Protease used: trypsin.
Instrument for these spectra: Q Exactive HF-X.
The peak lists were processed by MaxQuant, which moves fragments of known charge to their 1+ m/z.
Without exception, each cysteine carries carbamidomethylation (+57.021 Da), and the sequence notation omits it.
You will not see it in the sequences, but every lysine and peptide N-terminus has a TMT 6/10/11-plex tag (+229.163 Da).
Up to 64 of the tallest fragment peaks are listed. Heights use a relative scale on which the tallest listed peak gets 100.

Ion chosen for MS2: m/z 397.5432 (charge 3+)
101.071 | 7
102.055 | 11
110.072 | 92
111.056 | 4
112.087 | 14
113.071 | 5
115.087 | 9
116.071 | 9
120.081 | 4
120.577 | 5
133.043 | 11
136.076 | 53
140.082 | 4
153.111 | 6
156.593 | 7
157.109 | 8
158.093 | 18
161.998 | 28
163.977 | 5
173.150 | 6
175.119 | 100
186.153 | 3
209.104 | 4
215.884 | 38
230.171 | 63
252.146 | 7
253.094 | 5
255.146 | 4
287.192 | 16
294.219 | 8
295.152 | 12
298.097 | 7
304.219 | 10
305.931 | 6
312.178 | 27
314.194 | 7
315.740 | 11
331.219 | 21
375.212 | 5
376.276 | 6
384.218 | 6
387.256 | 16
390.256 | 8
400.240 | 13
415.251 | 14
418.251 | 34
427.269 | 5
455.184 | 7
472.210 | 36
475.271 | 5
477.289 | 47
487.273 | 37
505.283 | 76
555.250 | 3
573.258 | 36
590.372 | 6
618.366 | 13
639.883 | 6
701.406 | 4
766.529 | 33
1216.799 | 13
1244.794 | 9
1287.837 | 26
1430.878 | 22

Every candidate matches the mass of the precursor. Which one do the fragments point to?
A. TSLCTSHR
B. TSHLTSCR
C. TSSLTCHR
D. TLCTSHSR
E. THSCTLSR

Select C (TSSLTCHR). b and y ions matched in the spectrum: 5 for A, 3 for B, 9 for C, 2 for D and 2 for E.

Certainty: 99%
Matched peaks:
175.119 → y1
312.178 → y2
156.593 → y2²⁺
472.210 → y3
573.258 → y4
331.219 → b1
418.251 → b2
505.283 → b3
618.366 → b4
157.109 → y1-H2O
158.093 → y1-NH3
295.152 → y2-NH3
455.184 → y3-NH3
555.250 → y4-H2O
400.240 → b2-H2O
487.273 → b3-H2O
701.406 → b5-H2O
390.256 → a2
477.289 → a3
590.372 → a4
298.097 → internal CH
110.072 → imm H
112.087 → imm R-NH3
133.043 → imm C(cam)
230.171 → cleaved tag